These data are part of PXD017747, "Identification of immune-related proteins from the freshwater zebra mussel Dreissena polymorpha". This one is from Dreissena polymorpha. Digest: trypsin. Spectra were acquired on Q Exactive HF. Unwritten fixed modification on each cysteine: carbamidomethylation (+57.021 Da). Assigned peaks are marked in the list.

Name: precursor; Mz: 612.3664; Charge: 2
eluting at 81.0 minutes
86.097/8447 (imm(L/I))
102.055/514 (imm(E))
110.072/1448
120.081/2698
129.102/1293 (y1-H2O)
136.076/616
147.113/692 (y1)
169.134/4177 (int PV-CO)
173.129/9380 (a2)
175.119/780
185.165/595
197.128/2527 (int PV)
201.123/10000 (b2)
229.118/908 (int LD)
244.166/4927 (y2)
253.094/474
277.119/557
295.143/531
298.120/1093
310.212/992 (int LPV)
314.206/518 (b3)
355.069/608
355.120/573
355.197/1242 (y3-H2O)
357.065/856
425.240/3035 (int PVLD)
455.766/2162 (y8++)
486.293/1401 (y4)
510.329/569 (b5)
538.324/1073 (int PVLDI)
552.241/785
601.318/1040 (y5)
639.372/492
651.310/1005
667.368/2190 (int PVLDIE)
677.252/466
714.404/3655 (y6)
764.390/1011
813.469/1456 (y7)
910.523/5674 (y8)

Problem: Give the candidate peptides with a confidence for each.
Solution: SLLPVLDIEPK
Match confidence: 99%
Could also be: none

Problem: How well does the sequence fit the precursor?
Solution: Calculation gives m/z 612.3659, hence an error of +0.8 ppm.

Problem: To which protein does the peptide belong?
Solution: Sulfatase N-terminal domain-containing protein (DPMN_027439, A0A9D4RDG2), residues 346 to 356.